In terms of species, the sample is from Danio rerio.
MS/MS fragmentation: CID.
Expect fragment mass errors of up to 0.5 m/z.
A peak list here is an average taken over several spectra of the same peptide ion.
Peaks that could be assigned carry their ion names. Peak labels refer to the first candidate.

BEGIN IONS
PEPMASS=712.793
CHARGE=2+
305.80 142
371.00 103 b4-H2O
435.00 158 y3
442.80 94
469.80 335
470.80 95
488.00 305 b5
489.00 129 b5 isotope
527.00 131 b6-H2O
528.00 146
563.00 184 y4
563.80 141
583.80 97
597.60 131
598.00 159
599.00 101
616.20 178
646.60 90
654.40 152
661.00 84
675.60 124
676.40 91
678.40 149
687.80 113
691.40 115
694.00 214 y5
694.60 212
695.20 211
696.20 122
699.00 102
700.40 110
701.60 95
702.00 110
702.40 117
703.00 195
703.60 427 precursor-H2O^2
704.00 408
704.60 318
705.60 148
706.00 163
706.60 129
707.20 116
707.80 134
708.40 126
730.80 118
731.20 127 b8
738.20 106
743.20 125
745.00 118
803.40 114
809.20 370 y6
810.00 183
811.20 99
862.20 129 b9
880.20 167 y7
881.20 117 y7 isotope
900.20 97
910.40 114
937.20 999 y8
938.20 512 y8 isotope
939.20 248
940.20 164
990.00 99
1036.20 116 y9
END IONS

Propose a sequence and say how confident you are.
1) GTDDVGADMQEMR | secure

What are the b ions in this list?
b5, b8 and b9.